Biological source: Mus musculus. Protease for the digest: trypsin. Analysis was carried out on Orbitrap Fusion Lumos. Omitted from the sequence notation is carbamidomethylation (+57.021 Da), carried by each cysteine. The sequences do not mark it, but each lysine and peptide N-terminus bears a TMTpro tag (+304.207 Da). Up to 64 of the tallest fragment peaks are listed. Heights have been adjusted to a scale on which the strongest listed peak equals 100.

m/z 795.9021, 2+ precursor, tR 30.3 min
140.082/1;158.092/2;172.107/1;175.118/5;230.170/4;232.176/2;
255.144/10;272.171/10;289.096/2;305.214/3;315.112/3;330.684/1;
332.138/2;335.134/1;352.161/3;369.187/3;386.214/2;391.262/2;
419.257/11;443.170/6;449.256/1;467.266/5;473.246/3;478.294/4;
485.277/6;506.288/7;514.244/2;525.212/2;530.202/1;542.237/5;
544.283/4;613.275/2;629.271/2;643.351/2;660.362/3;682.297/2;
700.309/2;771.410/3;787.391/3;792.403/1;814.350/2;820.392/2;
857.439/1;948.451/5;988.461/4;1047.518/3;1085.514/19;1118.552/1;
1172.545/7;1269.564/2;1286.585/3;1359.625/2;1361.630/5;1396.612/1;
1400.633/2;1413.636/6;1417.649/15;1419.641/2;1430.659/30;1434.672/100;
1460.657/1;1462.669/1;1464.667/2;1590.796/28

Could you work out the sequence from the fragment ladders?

At charge 2+, a precursor m/z of 795.9021 gives a neutral mass of 1589.790 Da.

Beginning at water plus a proton (19.018), read the y ions from the C-terminus:
y1 175.118: +156.100 = R
y2 272.171: +97.053 = P
y3 386.214: +114.043 = N
y4 473.246: +87.032 = S
y5 544.283: +71.037 = A
y6 643.351: +99.068 = V
y7 771.410: +128.059 = Q
y9 988.461: +217.051 = possibly C(+57.02) + G
y10 1085.514: +97.053 = P
y11 1172.545: +87.031 = S
Delta mass, final y ion to intact peptide (MH+): 418.25 = N with the terminal +304.21

With a proton (1.007) as the starting point, the b ladder from the N-terminus reads:
b1 419.257: +418.250 = N with the terminal +304.21
b2 506.288: +87.031 = S
b4 660.362: +154.074 = possibly G + P
b5 820.392: +160.030 = C(+57.02)
b6 948.451: +128.059 = Q
b7 1047.518: +99.067 = V
b8 1118.552: +71.034 = A

The complement of y 988.461 lies 57.02 from b 660.362: G

The spectrum is assigned to NSPGCQVASNPR, calculated mass 1589.790 Da.

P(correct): 0.99
Identified fragments: 1590.796 -> precursor, 1085.514 -> y10, 419.257 -> b1, 255.144 -> y2-17, 272.171 -> y2, 1172.545 -> y11, 506.288 -> b2, 443.170 -> int(PGCQ), 948.451 -> b6, 542.237 -> int(PGCQV), 175.118 -> y1, 478.294 -> a2, 544.283 -> y5, 988.461 -> y9, 1047.518 -> b7, 315.112 -> int(PGC), 660.362 -> b4, 369.187 -> y3-17, 473.246 -> y4, 305.214 -> whole tag, 787.391 -> precursor-17^2+, 771.410 -> y7, 643.351 -> y6, 386.214 -> y3, 820.392 -> b5, 158.092 -> y1-17, 613.275 -> int(PGCQVA), 391.262 -> a1, 792.403 -> a5, 1118.552 -> b8